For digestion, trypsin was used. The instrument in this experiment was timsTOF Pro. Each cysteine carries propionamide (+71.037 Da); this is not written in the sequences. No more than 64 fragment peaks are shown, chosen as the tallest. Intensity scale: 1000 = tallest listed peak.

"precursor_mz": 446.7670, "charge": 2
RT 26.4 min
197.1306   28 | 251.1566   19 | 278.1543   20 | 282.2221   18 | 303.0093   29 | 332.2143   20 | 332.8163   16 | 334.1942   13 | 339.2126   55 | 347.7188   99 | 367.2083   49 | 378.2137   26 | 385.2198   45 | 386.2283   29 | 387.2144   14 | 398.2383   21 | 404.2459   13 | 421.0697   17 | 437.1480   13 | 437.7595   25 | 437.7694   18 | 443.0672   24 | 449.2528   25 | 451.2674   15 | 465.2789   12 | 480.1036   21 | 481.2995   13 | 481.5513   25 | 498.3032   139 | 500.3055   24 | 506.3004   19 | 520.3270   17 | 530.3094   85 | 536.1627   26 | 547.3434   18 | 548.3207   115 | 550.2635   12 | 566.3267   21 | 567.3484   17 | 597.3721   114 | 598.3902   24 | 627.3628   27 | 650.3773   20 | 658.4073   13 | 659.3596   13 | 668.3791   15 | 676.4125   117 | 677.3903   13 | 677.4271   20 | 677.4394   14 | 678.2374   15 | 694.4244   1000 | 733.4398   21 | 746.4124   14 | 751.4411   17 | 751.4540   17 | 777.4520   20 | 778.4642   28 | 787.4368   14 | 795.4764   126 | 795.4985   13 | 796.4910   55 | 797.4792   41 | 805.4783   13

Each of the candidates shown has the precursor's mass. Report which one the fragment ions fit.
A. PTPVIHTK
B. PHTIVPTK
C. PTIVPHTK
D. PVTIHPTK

Best fit: A

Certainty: 99%
Peak assignments: 197.13 internal PV | 278.15 b3-H2O | 347.72 y6++ | 367.21 y3-H2O | 385.22 y3 | 398.24 y7++ | 437.76 parent-H2O++ | 451.27 internal VIHT | 498.30 y4 | 548.32 internal PVIHT | 597.37 y5 | 627.36 b6-H2O | 676.41 y6-H2O | 677.39 y6-NH3 | 694.42 y6 | 746.41 b7 | 777.45 y7-H2O | 795.48 y7